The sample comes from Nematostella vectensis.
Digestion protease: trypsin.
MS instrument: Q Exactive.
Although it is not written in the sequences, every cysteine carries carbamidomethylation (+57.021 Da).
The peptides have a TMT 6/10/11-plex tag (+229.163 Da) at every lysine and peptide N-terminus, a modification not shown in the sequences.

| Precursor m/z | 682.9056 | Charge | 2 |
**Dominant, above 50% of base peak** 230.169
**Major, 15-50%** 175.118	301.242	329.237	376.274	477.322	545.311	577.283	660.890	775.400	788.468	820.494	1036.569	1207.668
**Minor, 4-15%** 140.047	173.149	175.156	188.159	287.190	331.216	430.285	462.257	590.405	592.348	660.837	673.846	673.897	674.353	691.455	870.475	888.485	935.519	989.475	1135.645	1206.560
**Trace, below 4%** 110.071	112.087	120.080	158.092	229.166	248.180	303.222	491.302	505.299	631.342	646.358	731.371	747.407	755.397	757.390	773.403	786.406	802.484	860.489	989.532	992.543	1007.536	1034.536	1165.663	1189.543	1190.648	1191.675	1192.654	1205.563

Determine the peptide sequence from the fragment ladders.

Given a precursor m/z of 682.9056 and a charge of 2+, the neutral mass equals 1363.797 Da.

y-ion series, C-terminus onward, starting at 19.018 (water plus a proton):
y1 376.274: +357.256 = K(+229.16)
y2 477.322: +101.048 = T
y3 590.405: +113.083 = L/I
y4 691.455: +101.050 = T
y5 820.494: +129.039 = E
y6 935.519: +115.025 = D
y7 1036.569: +101.050 = T
From the end of the y ladder to the whole peptide (MH+): 328.23 = V with the terminal +229.16

From the N-terminus, the b series, with one proton (1.007) as its origin:
b1 329.237: +328.230 = V with the terminal +229.16
b2 430.285: +101.048 = T
b3 545.311: +115.026 = D
b4 674.353: +129.042 = E
b5 775.400: +101.047 = T
b6 888.485: +113.085 = L/I
b7 989.532: +101.047 = T
From: last b ion; to: whole peptide (MH+ - H2O); difference: 357.26 = K(+229.16)

So the match is VTDETITK, and its mass works out to 1363.796 Da. Note that the steps do not separate L from I.

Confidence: 99%
Fragment annotation:
- 230.169: tag ion
- 301.242: a1
- 329.237: b1
- 376.274: y1
- 430.285: b2
- 477.322: y2
- 545.311: b3
- 590.405: y3
- 646.358: a4
- 673.897: precursor-H2O²⁺
- 674.353: b4
- 691.455: y4
- 747.407: a5
- 757.390: b5-H2O
- 775.400: b5
- 802.484: y5-H2O
- 820.494: y5
- 860.489: a6
- 870.475: b6-H2O
- 888.485: b6
- 935.519: y6
- 989.532: b7
- 1036.569: y7